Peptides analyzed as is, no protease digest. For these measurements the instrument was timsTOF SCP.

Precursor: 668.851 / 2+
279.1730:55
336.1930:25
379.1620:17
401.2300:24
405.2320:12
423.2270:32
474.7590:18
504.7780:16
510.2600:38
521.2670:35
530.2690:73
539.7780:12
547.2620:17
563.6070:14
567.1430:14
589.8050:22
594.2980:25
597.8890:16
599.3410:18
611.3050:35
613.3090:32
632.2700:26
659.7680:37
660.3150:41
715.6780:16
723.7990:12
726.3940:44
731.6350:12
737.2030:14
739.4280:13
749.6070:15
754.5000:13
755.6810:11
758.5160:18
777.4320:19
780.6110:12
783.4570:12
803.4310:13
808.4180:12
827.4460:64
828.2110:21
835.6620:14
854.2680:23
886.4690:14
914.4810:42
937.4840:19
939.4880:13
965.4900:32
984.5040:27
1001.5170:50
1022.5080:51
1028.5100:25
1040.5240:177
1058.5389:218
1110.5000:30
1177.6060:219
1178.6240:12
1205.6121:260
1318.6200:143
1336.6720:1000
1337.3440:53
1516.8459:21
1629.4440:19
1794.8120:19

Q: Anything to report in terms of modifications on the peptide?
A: No.

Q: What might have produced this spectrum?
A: RPFPDLTSSGFL, secure

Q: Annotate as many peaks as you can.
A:
m/z 279.1730: y2
m/z 336.1930: y3
m/z 423.2270: y4
m/z 510.2600: y5
m/z 611.3050: y6
m/z 401.2300: b3
m/z 613.3090: b5
m/z 726.3940: b6
m/z 827.4460: b7
m/z 914.4810: b8
m/z 1001.5170: b9
m/z 1058.5389: b10
m/z 1205.6121: b11
m/z 405.2320: b7-H2O++
m/z 984.5040: b9-NH3
m/z 1040.5240: b10-H2O
m/z 521.2670: b10-NH3++
m/z 594.2980: b11-H2O++
m/z 1177.6060: a11
m/z 379.1620: int(SSGF)
m/z 1178.6240: a11 isotope

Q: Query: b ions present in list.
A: b3, b5, b6, b7, b8, b9, b10 and b11.

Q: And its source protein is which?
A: Aryl hydrocarbon receptor (AHR, P35869), residues 837 to 848.

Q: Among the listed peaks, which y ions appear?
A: y2, y3, y4, y5 and y6.